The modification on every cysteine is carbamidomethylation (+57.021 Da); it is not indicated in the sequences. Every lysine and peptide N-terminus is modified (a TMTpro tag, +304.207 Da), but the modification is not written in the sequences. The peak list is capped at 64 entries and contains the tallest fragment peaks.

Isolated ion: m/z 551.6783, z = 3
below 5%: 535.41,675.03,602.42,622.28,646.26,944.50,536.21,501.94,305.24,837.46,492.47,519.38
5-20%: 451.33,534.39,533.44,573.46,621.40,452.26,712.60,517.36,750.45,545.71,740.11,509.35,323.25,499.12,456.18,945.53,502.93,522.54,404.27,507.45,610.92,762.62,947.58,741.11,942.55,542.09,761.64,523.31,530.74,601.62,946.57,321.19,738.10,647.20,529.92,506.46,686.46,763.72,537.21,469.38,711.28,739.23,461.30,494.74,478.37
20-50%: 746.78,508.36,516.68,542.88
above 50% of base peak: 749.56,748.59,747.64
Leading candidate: REILSELGK
ID confidence: 0.99
Mods: only the fixed ones; Elemental formula: C61[13C]14H131N15[15N]4O21; Precursor mass error: +0.8 ppm; Cleavages seen: 5 of 8; Observed mass: 1652.013 Da; Residues whose order the peaks leave open: E2-L4, S5-E6
Peak identities:
- y1, 451.33
- y2, 508.36
- y3, 621.40
- y5, 837.46
- b1, 461.30
- b6^2, 516.68
- b7^2, 573.46
- b3-NH3, 686.46
- p-H2O^3, 545.71
- y2 isotope, 509.35
- y3 isotope, 622.28

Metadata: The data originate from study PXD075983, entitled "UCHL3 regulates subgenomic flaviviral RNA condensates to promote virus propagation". Taxon: Homo sapiens. The sample: strain: HEK293; material: streptavidin pulldown of cell lysate; extract: biotinylated proteins (BASU proximity labelling, streptavidin enrichment); mixed conditions: ZIKV sfRNA-BoxB or control RNA motif, Zika virus or mock infection. Protein cleavage by trypsin. Instrument: Q Exactive HF, CID. Fragment masses are of low resolution, good to about 0.5 m/z.